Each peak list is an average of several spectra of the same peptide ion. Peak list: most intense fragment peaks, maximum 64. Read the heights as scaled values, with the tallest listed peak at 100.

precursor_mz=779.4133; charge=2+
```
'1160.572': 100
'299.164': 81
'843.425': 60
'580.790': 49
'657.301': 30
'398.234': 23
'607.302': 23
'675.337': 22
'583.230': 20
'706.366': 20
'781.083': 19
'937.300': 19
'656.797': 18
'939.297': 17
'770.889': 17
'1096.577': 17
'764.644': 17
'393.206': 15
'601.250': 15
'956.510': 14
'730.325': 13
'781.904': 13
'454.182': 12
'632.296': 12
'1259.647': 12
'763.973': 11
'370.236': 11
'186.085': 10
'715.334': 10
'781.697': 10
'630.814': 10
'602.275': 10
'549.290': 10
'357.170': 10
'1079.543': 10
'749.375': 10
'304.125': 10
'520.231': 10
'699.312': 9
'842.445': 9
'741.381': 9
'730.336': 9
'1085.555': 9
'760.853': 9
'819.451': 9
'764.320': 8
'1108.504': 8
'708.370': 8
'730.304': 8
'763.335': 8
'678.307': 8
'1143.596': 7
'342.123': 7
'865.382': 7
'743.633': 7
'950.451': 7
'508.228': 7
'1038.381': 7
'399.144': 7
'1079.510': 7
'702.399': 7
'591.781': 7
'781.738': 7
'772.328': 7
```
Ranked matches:
#1 GQLVPDEIVVN(deam)M(ox)VK, 99%
Modified residues: deamidation on N11 and oxidation on M12
Calculated mass: 1556.8120 Da
Bond coverage: 8 of 13
Taxon: Zea mays
Peak annotations: 393.206: y3 +M(ox)VK | 508.228: y4 +N(deam) | 607.302: y5 +V | 706.366: y6 +V | 819.451: y7 +I | 1160.572: y10 +PDE | 580.790: y10(2+) | 1259.647: y11 +V | 186.085: b2 +GQ | 299.164: b3 +L | 398.234: b4 +V | 1096.577: y10-CH4SO | 370.236: a4 | 770.889: parent-NH3(2+) | 342.123: internal PDE

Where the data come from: The sample was prepared from Zea mays. Fragmentation by CID.